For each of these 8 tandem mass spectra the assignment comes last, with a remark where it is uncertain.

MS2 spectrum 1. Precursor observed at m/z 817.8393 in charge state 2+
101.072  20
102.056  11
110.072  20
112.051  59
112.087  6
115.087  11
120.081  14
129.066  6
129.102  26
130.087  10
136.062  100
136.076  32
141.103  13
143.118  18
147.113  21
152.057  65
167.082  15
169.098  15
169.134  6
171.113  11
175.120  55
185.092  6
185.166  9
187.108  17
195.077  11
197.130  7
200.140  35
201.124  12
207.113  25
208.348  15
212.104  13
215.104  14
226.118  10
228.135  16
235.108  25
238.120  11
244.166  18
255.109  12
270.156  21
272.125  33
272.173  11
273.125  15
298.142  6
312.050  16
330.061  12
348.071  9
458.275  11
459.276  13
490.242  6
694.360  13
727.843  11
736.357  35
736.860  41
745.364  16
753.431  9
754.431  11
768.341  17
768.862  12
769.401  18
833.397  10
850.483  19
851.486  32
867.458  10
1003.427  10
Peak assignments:
y1 +R: 175.120
y3 +WE: 490.242
y5 +VM[Oxidation]: 736.357
y6 +P: 833.397
b2 +AY: 235.108
y6-CH4SO: 769.401
a2: 207.113
precursor-H3PO4^2: 768.862
immonium E: 102.056
immonium R-NH3: 112.087
immonium Y: 136.076
Assignment: AYAGSNGT[Phospho]PVM[Oxidation]WER (0.75); else AYAGS[Phospho]NGTPVM[Oxidation]WER (0.15)

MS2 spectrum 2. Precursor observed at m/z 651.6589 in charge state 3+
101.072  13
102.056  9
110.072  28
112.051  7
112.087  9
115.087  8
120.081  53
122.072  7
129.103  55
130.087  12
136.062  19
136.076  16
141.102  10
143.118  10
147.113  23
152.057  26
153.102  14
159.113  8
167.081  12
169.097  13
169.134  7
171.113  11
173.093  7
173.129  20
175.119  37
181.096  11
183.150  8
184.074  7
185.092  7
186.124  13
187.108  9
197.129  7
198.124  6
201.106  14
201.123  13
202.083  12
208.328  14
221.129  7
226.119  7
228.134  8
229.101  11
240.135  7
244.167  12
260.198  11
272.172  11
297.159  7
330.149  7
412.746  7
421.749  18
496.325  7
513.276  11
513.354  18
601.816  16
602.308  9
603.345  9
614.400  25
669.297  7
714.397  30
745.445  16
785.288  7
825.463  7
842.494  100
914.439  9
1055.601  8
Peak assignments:
y1 +K: 147.113
y4 +PIR: 513.354
y5 +T: 614.400
y6 +M: 745.445
y7 +P: 842.494
y7^2: 421.749
y9 +NV: 1055.601
b2 +SN: 202.083
b7: 785.288
y1-H2O: 129.103
y1-NH3: 130.087
y4-NH3: 496.325
y7-NH3: 825.463
y7-H2O^2: 412.746
b2-H2O: 184.074
b9-H3PO4: 914.439
int PMT: 330.149
immonium R-NH3: 112.087
Assignment: SNS[Phospho]KSNSINVPMTPIRK (0.40); else SNSKS[Phospho]NSINVPMTPIRK (0.30); else SNSKSNS[Phospho]INVPMTPIRK (0.15); else S[Phospho]NSKSNSINVPMTPIRK (0.10)

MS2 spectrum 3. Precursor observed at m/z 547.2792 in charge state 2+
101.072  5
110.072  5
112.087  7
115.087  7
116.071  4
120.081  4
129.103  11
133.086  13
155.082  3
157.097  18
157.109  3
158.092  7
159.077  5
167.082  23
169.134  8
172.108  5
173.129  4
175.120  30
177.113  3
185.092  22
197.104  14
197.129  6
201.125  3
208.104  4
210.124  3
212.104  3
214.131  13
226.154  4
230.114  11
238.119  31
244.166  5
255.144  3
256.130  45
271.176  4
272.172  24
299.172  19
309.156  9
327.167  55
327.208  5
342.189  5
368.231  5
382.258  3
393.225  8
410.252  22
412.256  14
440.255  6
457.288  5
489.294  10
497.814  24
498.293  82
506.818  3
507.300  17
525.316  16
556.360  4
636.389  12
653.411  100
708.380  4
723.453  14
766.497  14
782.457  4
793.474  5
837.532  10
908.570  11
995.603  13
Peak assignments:
y1 +R: 175.120
b2 +GR: 214.131
b3 +Q: 342.189
y1-H2O: 157.109
y1-NH3: 158.092
y2-NH3: 271.176
y7-H3PO4: 782.457
b2-NH3: 197.104
b7-H3PO4: 708.380
precursor-H3PO4^2: 498.293
immonium Q: 101.072
immonium R-NH3: 112.087
Assignment: GRQPSLS[Phospho]LR (0.50); else GRQPS[Phospho]LSLR (0.50)

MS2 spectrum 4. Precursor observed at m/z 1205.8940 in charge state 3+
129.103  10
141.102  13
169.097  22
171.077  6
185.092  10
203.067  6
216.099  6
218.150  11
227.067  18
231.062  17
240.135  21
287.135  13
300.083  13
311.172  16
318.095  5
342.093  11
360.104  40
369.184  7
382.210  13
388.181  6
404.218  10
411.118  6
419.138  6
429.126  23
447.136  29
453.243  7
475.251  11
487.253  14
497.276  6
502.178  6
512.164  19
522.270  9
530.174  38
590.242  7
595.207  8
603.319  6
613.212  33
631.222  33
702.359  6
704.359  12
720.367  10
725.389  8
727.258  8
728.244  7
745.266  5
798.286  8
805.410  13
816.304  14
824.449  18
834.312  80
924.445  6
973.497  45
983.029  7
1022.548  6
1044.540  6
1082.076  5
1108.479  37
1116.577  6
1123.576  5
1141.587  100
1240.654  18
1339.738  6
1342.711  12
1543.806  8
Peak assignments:
y2 +AK: 218.150
y4 +GE: 404.218
y5 +A: 475.251
y6 +Q: 603.319
y7 +T: 704.359
y8 +T: 805.410
y10 +PA: 973.497
y10^2: 487.253
y11 +A: 1044.540
y12 +P: 1141.587
y13 +V: 1240.654
y14 +V: 1339.738
y20^2: 983.029
y22^2 +PT: 1082.076
b3 +[Acetyl]-SDD: 360.104
b4 +S: 447.136
b8: 834.312
y1-H2O: 129.103
y12-H2O: 1123.576
y23-H3PO4^2: 1116.577
y29-H3PO4^2: 1342.711
b2-H2O: 227.067
b3-H2O: 342.093
b4-H2O: 429.126
b5-H2O: 530.174
b6-H2O: 631.222
b7-H2O: 745.266
b8-H2O: 816.304
int AP-CO: 141.102
int AP: 169.097
int DS: 203.067
int TN: 216.099
int DD: 231.062
int APA: 240.135
int TNA: 287.135
int DDS-H2O: 300.083
int APAA: 311.172
int DDS: 318.095
int PAAAA: 382.210
int TTNA: 388.181
int PAAAAA: 453.243
int PAAEK: 497.276
Assignment: [Acetyl]-SDDSTTNAPAAAAAS[Phospho]PTPAAEKEVVPAPATTQAGEAK (0.85); else something unlisted (0.15)

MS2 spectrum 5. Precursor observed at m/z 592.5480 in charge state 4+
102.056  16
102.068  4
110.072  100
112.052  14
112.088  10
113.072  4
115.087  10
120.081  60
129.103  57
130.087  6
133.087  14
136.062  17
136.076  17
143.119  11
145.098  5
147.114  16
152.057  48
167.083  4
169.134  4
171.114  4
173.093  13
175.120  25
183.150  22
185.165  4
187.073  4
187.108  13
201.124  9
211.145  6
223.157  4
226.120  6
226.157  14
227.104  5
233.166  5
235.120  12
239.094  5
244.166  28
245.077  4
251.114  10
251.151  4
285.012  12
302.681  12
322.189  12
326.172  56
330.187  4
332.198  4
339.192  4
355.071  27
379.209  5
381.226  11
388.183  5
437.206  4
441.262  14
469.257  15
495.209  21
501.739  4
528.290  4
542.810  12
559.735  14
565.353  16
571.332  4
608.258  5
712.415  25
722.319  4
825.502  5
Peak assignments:
y1 +K: 147.114
y2 +P: 244.166
y3 +H: 381.226
y5 +AL: 565.353
y6 +F: 712.415
y7 +L: 825.502
b2 +[Acetyl]-AH: 251.114
b3 +K: 379.209
b9^2: 495.209
b10^2 +E: 559.735
b11^2 +P: 608.258
b13^2 +ID: 722.319
y1-H2O: 129.103
y1-NH3: 130.087
y2-H2O: 226.157
int ALH: 322.189
int PID: 326.172
int LFA: 332.198
int FALH: 469.257
immonium E: 102.056
immonium H: 110.072
immonium F: 120.081
Assignment: [Acetyl]-AHKSS[Phospho]AVADEPIDVLFALHPK (0.55); else [Acetyl]-AHKS[Phospho]SAVADEPIDVLFALHPK (0.45)

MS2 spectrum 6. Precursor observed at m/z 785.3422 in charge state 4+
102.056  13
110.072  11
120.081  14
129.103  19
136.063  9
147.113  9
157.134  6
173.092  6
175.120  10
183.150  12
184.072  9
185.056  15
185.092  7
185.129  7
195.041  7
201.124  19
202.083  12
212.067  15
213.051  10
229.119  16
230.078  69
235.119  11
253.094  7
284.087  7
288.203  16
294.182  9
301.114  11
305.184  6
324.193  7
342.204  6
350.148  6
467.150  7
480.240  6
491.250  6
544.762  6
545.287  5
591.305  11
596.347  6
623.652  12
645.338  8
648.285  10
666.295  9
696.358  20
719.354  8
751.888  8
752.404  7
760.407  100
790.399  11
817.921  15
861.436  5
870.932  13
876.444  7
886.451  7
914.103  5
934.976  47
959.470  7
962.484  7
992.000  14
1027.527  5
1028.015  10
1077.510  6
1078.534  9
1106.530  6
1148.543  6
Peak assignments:
y1 +K: 147.113
y2 +F: 294.182
y13^2: 760.407
y14^2 +D: 817.921
y15^2 +H: 886.451
y15^3: 591.305
y16^2 +P: 934.976
y16^3: 623.652
y17^2 +N: 992.000
y18^2 +A: 1027.527
b2 +DN: 230.078
b3 +A: 301.114
y1-H2O: 129.103
y13-NH3^2: 751.888
b2-H2O: 212.067
b2-NH3: 213.051
b3-NH3: 284.087
a2: 202.083
int TA: 173.092
int PS: 185.092
int PH: 235.119
int HD: 253.094
int PHD: 350.148
immonium E: 102.056
immonium H: 110.072
immonium F: 120.081
Assignment: DNAGS[Phospho]GGEDTTANPHDPSTSSRPYRPPFK (0.50); else DNAGSGGEDT[Phospho]TANPHDPSTSSRPYRPPFK (0.20); else DNAGSGGEDTT[Phospho]ANPHDPSTSSRPYRPPFK (0.15)

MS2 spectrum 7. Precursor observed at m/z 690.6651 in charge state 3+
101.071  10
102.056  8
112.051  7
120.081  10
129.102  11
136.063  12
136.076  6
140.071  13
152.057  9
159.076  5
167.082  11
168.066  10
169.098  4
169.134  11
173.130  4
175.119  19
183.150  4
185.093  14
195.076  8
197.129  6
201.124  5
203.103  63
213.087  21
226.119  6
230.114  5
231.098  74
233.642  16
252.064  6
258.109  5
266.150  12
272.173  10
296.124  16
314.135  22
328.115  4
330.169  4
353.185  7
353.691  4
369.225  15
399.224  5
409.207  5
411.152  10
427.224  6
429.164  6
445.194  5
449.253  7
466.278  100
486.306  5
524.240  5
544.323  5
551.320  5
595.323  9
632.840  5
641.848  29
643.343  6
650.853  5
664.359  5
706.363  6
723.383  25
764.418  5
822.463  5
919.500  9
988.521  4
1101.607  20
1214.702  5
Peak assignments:
y1 +R: 175.119
y2 +P: 272.173
y3 +P: 369.225
y4 +P: 466.278
y4^2: 233.642
y5 +E: 595.323
y6 +Q: 723.383
y8 +PV: 919.500
b2 +TE: 231.098
b3 +V: 330.169
b4 +D: 445.194
y4-NH3: 449.253
y6-NH3: 706.363
y6-H2O^2: 353.185
y9-H3PO4: 988.521
y10-H3PO4: 1101.607
y11-H3PO4: 1214.702
y14-H3PO4^2: 764.418
b2-H2O: 213.087
b5-H2O: 524.240
a2: 203.103
int PV-CO: 169.134
int PV: 197.129
int QE-CO: 230.114
int QE: 258.109
int PDT-H2O: 296.124
int PDT: 314.135
int DPD: 328.115
int DPDT: 429.164
immonium Q: 101.071
immonium E: 102.056
Assignment: TEVDPDTIIS[Phospho]PVQEPPPR (0.99)

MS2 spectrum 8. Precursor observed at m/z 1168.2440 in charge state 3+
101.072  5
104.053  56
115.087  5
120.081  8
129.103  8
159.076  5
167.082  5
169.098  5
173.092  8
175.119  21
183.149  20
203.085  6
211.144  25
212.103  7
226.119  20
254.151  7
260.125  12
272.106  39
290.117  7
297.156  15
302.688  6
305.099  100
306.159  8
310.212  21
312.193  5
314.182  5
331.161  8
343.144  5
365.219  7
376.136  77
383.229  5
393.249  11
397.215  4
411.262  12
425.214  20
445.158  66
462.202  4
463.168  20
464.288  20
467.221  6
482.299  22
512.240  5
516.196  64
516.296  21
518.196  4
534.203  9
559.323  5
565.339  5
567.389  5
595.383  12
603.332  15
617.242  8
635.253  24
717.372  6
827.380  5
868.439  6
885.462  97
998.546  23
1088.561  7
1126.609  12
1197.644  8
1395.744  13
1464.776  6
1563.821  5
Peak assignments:
y1 +R: 175.119
y2 +M: 306.159
y4 +PI: 516.296
y5 +S: 603.332
y6 +N: 717.372
y8 +PA: 885.462
y9 +L: 998.546
y10 +Q: 1126.609
y11 +A: 1197.644
y13 +PT: 1395.744
b2 +[Acetyl]-MM: 305.099
b3 +A: 376.136
b4 +S: 463.168
b5 +A: 534.203
b6 +T: 635.253
y8-NH3: 868.439
y14-H3PO4: 1464.776
y15-H3PO4: 1563.821
y21-H3PO4^2: 1088.561
b4-H2O: 445.158
b5-H2O: 516.196
b6-H2O: 617.242
b8-H2O: 827.380
int AS: 159.076
int PA: 169.098
int AT: 173.092
int PI-CO: 183.149
int MA: 203.085
int PI: 211.144
int PQ: 226.119
int SAT: 260.125
int MAS-H2O: 272.106
int MAS: 290.117
int PQA: 297.156
int PIV: 310.212
int TPI: 312.193
int ASAT: 331.161
int ATPI: 383.229
int TPIV: 411.262
int PQAQ: 425.214
int PIVTA: 482.299
int PIVTAL: 595.383
immonium Q: 101.072
immonium M: 104.053
Assignment: [Acetyl]-MMASATPIVTALPQAQSTVS[Phospho]PTAQLPANSPIMR (0.95)

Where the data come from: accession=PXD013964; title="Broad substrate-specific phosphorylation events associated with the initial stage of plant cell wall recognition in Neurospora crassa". Material from Neurospora crassa was analysed. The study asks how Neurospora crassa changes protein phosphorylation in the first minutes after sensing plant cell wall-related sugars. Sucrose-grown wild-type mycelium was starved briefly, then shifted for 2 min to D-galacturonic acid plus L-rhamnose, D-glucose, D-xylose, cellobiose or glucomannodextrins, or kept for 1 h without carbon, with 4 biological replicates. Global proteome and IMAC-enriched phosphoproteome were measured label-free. Mycelia lysed, reduced, alkylated, trypsin digested, C18 desalted; 200 µg peptides enriched for phosphopeptides by Fe3+-NTA IMAC; label-free LC-MS/MS on Q Exactive (HF) for global and phospho-proteome. Proteins were subjected to digestion with trypsin.